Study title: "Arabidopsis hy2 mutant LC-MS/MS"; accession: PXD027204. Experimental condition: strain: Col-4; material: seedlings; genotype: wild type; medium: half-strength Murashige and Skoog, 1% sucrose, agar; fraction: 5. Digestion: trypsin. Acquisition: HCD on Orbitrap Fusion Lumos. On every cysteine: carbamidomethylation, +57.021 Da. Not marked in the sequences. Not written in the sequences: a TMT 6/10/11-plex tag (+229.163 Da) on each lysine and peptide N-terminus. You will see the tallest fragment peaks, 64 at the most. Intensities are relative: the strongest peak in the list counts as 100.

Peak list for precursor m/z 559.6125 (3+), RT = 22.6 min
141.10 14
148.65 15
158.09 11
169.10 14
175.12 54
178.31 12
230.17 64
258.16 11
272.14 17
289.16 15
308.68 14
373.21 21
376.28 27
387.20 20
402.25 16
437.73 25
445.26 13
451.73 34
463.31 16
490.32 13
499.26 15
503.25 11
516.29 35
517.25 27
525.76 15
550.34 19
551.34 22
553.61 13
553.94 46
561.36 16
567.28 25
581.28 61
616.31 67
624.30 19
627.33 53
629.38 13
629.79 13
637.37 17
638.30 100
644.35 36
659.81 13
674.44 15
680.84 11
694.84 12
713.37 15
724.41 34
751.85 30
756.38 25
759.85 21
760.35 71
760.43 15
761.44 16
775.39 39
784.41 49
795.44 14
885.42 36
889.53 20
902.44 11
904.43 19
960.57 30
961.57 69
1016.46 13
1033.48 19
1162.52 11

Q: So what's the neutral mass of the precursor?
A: Subtract 1.00728 from the m/z and multiply the result by 3: 1675.816 Da.

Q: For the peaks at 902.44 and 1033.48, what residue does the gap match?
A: The match is methionine (M): gap 131.04, residue mass 131.04.

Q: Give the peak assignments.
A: 175.12 -> y1 +R | 289.16 -> y2 +N | 402.25 -> y3 +L | 516.29 -> y4 +N | 775.39 -> y6 +MQ | 904.43 -> y7 +E | 1162.52 -> y9 +EE | 659.81 -> y10++ +R | 258.16 -> b2++ +ER | 387.20 -> b4++ +EE | 902.44 -> b5 +E | 451.73 -> b5++ | 1033.48 -> b6 +M | 517.25 -> b6++ | 581.28 -> b7++ +Q | 638.30 -> b8++ +N | 694.84 -> b9++ +L | 158.09 -> y1-NH3 | 272.14 -> y2-NH3 | 499.26 -> y4-NH3 | 627.33 -> b3-NH3 | 756.38 -> b4-NH3 | 885.42 -> b5-NH3 | 1016.46 -> b6-NH3 | 629.79 -> b8-NH3++ | 553.61 -> prec-H2O+++ | 553.94 -> prec-NH3+++ | 230.17 -> intact tag

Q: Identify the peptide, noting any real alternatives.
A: {"EREEEMQNLNR": 0.99}
Probably mixed in: AAEDPAPASSSSK/3 at m/z 559.30, with 376.28 -> y1 | 463.31 -> y2 | 550.34 -> y3 | 616.31 -> b4 | 637.37 -> y4 | 713.37 -> b5 | 724.41 -> y5 | 784.41 -> b6 | 795.44 -> y6